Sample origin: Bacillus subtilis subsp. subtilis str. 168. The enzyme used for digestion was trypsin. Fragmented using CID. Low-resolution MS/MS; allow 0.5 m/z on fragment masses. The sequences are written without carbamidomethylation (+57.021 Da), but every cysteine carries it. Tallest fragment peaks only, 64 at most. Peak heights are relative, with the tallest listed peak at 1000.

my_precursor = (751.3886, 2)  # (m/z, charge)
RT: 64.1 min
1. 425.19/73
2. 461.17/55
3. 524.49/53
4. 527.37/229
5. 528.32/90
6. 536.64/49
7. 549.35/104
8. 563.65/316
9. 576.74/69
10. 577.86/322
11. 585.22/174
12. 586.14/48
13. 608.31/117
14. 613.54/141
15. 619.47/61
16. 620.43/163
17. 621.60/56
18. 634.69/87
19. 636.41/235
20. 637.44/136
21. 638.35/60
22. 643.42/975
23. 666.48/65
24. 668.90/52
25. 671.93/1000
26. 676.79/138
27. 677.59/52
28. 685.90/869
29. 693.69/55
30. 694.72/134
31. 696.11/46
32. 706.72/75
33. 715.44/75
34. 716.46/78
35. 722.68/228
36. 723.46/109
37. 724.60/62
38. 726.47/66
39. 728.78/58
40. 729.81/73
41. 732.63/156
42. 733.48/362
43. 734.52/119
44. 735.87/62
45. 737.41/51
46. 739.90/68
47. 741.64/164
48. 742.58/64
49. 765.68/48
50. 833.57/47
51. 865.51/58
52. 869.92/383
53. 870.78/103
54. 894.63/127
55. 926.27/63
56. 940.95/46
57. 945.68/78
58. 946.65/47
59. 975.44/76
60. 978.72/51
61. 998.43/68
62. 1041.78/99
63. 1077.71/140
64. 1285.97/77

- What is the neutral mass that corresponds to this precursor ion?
  1500.763 Da, from (m/z − 1.00728) × 2.

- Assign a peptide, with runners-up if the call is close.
  1. TDPFFEQLVHGVL (prob. 99%)

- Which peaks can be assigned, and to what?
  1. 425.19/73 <y4>
2. 461.17/55 <b4>
3. 524.49/53 <y5>
4. 527.37/229 <unassigned>
5. 528.32/90 <unassigned>
6. 536.64/49 <unassigned>
7. 549.35/104 <unassigned>
8. 563.65/316 <unassigned>
9. 576.74/69 <unassigned>
10. 577.86/322 <unassigned>
11. 585.22/174 <unassigned>
12. 586.14/48 <unassigned>
13. 608.31/117 <b5>
14. 613.54/141 <unassigned>
15. 619.47/61 <y6-H2O>
16. 620.43/163 <unassigned>
17. 621.60/56 <unassigned>
18. 634.69/87 <unassigned>
19. 636.41/235 <b11++>
20. 637.44/136 <unassigned>
21. 638.35/60 <unassigned>
22. 643.42/975 <y11++>
23. 666.48/65 <unassigned>
24. 668.90/52 <unassigned>
25. 671.93/1000 <unassigned>
26. 676.79/138 <unassigned>
27. 677.59/52 <unassigned>
28. 685.90/869 <b12++>
29. 693.69/55 <unassigned>
30. 694.72/134 <unassigned>
31. 696.11/46 <unassigned>
32. 706.72/75 <unassigned>
33. 715.44/75 <unassigned>
34. 716.46/78 <unassigned>
35. 722.68/228 <unassigned>
36. 723.46/109 <unassigned>
37. 724.60/62 <unassigned>
38. 726.47/66 <unassigned>
39. 728.78/58 <unassigned>
40. 729.81/73 <unassigned>
41. 732.63/156 <unassigned>
42. 733.48/362 <unassigned>
43. 734.52/119 <unassigned>
44. 735.87/62 <unassigned>
45. 737.41/51 <b6>
46. 739.90/68 <unassigned>
47. 741.64/164 <unassigned>
48. 742.58/64 <unassigned>
49. 765.68/48 <y7>
50. 833.57/47 <unassigned>
51. 865.51/58 <b7>
52. 869.92/383 <unassigned>
53. 870.78/103 <unassigned>
54. 894.63/127 <y8>
55. 926.27/63 <unassigned>
56. 940.95/46 <unassigned>
57. 945.68/78 <unassigned>
58. 946.65/47 <unassigned>
59. 975.44/76 <unassigned>
60. 978.72/51 <b8>
61. 998.43/68 <unassigned>
62. 1041.78/99 <y9>
63. 1077.71/140 <b9>
64. 1285.97/77 <unassigned>

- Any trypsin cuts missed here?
  Count: 0.

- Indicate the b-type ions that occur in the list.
  b4, b5, b6, b7, b8, b9, b11 and b12.